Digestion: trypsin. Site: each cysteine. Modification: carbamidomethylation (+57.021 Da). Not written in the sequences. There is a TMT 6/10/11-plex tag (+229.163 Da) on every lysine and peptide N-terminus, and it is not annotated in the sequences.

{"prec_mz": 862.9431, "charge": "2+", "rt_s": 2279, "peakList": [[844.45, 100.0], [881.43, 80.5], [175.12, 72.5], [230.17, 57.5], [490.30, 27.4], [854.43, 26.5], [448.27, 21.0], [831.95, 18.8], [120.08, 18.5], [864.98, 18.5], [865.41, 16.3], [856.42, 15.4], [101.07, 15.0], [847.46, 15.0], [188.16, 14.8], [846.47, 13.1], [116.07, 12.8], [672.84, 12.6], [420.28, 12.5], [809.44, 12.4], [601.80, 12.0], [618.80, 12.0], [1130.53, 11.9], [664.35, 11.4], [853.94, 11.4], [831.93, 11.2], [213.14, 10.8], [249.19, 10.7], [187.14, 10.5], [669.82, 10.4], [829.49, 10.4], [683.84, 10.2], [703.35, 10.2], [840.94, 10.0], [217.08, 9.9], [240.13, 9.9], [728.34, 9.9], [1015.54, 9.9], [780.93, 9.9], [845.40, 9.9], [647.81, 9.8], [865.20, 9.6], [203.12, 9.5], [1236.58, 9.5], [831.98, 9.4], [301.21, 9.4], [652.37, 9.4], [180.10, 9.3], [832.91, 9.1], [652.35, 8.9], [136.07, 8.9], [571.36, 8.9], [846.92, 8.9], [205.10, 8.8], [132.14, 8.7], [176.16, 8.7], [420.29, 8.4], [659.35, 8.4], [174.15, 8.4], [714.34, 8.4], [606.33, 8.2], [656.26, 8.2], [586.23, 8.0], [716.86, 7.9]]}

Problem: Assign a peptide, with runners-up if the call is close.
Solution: AFFGNDPAADTITR (prob. 99%)

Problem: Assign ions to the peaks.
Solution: 120.08 Imm-F | 175.12 y(1) | 205.10 internal FG | 230.17 tag ion | 240.13 internal PAA | 301.21 b(1) | 448.27 b(2) | 490.30 y(4) | 652.37 b(4) | 844.45 y(8) | 853.94 p-H2O 2+ | 854.43 p-NH3 2+ | 881.43 b(6) | 1130.53 y(11)